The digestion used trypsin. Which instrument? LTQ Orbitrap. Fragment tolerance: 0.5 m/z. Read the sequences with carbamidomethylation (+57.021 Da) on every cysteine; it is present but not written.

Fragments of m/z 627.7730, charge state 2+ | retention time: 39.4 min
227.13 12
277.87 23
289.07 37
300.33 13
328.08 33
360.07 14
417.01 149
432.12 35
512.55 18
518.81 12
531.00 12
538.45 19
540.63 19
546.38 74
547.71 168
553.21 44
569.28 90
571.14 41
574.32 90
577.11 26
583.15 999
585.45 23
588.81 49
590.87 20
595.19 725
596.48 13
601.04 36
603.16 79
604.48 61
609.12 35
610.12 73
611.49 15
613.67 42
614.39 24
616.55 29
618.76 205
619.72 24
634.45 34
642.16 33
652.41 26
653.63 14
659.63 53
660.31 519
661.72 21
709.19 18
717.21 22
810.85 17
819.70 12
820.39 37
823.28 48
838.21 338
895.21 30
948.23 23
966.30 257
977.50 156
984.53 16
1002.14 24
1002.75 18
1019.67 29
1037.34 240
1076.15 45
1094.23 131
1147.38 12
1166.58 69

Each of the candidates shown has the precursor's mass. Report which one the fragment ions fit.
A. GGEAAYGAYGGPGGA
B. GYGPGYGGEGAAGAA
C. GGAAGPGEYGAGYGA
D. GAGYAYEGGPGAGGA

B: GYGPGYGGEGAAGAA. Matches among the b and y ions: 0 for A, 18 for B, 0 for C and 1 for D.

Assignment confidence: 0.99
Explained peaks: 289.07 = y(4); 360.07 = y(5); 417.01 = y(6); 432.12 = b(5); 577.11 = b(6)-18; 595.19 = b(6); 603.16 = y(8); 618.76 = parent-18(2+); 642.16 = y(9)-18; 660.31 = y(9); 709.19 = b(8); 820.39 = b(9)-18; 823.28 = y(10); 838.21 = b(9); 895.21 = b(10); 948.23 = b(11)-18; 966.30 = b(11); 977.50 = y(12); 1037.34 = b(12); 1094.23 = b(13); 1147.38 = b(14)-18